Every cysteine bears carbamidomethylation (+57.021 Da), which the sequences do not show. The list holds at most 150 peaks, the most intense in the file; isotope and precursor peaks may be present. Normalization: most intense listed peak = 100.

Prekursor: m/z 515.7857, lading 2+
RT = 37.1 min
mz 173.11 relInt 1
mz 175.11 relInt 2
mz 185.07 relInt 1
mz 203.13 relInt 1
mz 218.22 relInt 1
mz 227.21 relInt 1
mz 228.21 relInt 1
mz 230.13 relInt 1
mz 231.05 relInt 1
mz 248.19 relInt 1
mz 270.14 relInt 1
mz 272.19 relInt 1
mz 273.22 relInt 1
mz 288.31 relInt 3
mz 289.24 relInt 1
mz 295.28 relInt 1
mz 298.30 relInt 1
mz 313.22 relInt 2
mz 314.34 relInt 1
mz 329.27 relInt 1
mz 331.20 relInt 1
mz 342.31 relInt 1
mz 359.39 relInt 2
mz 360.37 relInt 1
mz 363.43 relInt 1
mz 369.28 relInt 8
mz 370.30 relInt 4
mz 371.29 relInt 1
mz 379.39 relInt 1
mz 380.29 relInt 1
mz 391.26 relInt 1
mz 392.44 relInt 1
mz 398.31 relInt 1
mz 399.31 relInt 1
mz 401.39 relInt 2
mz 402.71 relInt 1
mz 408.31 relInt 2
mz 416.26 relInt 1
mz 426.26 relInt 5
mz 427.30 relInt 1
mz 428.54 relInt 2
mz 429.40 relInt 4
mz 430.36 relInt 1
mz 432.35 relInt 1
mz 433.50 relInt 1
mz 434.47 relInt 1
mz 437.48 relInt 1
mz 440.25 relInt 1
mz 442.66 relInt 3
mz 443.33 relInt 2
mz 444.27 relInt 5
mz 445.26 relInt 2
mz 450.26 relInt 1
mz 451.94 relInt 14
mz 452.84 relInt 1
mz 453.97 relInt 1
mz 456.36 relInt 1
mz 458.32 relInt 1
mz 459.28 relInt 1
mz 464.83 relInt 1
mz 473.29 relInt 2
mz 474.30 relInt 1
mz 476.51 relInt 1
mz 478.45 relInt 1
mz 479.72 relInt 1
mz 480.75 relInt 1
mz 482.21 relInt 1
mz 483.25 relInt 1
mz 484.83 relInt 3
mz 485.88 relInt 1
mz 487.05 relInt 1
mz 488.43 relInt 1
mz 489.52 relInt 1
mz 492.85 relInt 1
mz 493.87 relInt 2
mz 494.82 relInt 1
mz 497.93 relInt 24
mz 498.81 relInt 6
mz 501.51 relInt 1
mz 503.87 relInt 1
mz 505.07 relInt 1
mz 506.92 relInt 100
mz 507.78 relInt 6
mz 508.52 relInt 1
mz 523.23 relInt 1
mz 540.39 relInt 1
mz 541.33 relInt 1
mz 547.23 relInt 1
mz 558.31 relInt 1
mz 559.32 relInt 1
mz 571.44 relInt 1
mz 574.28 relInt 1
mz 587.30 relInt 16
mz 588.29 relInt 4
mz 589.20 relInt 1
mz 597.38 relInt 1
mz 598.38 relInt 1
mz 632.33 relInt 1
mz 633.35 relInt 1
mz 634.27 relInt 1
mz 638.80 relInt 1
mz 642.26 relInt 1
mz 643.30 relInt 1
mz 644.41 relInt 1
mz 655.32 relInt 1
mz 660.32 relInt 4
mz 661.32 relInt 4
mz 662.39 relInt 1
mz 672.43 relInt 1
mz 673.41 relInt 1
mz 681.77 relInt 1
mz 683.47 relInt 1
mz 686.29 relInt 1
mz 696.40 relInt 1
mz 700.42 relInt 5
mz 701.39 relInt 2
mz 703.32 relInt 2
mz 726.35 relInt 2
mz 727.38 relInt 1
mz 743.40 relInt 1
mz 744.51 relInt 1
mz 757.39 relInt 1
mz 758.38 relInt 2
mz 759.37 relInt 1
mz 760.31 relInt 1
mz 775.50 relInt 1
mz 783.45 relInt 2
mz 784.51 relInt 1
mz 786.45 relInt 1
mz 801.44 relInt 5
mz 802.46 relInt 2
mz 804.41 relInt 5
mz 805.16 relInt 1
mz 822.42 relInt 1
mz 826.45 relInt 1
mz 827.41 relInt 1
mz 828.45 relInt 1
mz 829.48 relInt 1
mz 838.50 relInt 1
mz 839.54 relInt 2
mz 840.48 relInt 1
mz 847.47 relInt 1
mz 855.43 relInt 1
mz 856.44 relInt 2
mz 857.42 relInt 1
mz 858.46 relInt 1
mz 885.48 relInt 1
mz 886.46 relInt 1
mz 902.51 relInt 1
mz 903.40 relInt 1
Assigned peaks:
y2 +LR: 288.31
y4 +NA: 473.29
y5 +N: 587.30
y6 +L: 700.42
y7 +T: 801.44
y8 2+ +T: 451.94
b5: 444.27
b9: 856.44
b4-H2O: 313.22
b5-H2O: 426.26
prec-H2O 2+: 506.92
b5-H2O iso1: 427.30
b5 iso1: 445.26
y4 iso1: 474.30
y5 iso1: 588.29
y6 iso1: 701.39
y7 iso1: 802.46
b9 iso1: 857.42
Top candidate: GATTLNNALR - very strong
Mods: none | Cleavages seen: 7 of 9 | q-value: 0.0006 | Protein match: Inactive hydroxysteroid dehydrogenase-like protein 1 (CGI_10001310, K1PEM6) | Taxon: Magallana gigas | Stretches of unproven order: G1-A2, N7-A8

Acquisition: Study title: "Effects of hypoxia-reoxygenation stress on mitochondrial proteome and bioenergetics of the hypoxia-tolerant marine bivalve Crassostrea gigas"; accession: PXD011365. The sample is from Magallana gigas. The digesting enzyme was trypsin. Precursors were fragmented using CID. Fragment masses are of low resolution, good to about 0.5 m/z.